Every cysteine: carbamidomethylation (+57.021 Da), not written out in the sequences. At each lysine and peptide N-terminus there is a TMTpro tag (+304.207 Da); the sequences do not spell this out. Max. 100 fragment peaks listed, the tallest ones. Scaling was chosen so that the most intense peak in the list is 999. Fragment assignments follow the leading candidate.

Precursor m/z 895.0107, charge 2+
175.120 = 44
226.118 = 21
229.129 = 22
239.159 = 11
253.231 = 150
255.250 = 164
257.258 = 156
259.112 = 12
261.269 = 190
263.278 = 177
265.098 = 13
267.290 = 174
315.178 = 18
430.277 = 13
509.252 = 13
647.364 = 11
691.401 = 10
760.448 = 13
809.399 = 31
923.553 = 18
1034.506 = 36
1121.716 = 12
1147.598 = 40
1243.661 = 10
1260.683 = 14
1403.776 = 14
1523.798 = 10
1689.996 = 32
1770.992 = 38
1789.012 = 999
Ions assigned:
175.120  y1 +R
430.277  y4 +LAA
647.364  b3 +VDQ
760.448  b4 +L
229.129  y2-NH3
1789.012  parent
Ranked matches:
1. VDQLTAQLADLAAR (probable, 90%)
Chemical formula: C71[13C]7H134N20[15N]2O25
Mass error: +0.1 ppm
Intensity explained: 45%
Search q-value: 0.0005
Precursor neutral mass: 1788.007 Da

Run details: The sample is from Cricetulus griseus. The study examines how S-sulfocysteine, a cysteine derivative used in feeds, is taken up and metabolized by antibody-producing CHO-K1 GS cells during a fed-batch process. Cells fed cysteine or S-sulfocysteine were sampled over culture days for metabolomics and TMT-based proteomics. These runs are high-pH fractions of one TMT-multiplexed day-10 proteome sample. Protein cleavage by trypsin. The measurements were made on timsTOF Pro.